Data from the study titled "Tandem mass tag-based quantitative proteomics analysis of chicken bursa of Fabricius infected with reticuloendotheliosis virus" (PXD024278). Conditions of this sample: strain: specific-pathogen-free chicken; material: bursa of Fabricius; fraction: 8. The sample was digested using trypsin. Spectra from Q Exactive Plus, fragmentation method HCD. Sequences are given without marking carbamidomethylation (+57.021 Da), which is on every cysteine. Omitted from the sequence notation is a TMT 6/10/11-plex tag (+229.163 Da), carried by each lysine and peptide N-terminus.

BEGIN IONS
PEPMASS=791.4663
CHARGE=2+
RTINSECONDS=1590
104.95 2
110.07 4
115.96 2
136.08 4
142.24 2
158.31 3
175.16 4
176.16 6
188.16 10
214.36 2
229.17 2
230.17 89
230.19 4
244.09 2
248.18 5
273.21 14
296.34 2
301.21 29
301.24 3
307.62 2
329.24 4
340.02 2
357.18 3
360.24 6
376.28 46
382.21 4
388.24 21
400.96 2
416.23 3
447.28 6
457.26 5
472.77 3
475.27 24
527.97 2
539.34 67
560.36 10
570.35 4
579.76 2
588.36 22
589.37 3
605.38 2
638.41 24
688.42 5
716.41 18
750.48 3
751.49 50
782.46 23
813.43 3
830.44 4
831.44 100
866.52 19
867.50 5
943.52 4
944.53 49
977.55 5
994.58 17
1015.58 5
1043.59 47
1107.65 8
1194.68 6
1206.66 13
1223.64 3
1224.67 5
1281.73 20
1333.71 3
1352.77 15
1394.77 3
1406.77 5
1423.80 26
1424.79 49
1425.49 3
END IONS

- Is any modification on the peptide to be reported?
  No reportable modification.

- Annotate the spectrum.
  {"136.08": "imm Y", "230.17": "whole tag", "244.09": "int(QD)", "273.21": "a(1)", "301.21": "b(1)", "357.18": "int(LQD)", "360.24": "a(2)", "376.28": "y(1)", "388.24": "b(2)", "447.28": "a(3)", "457.26": "b(3)-H2O", "475.27": "b(3)", "539.34": "y(2)", "560.36": "a(4)", "570.35": "b(4)-H2O", "588.36": "b(4)", "638.41": "y(3)", "688.42": "a(5)", "716.41": "b(5)", "751.49": "y(4)", "782.46": "parent-H2O(2+)", "813.43": "b(6)-H2O", "831.44": "b(6)", "866.52": "y(5)", "944.53": "b(7)", "977.55": "y(6)-NH3", "994.58": "y(6)", "1043.59": "b(8)", "1107.65": "y(7)", "1194.68": "y(8)", "1206.66": "b(9)", "1281.73": "y(9)"}

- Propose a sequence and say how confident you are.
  {"ASSLQDLVYK": 0.99}

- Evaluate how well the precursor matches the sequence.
  Calculated m/z 791.4663 implies an error of +0.1 ppm.

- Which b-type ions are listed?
  b1, b2, b3, b4, b5, b6, b7, b8 and b9.

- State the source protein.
  Structural maintenance of chromosomes protein 2 (SMC2, Q90988), residues 59 to 68.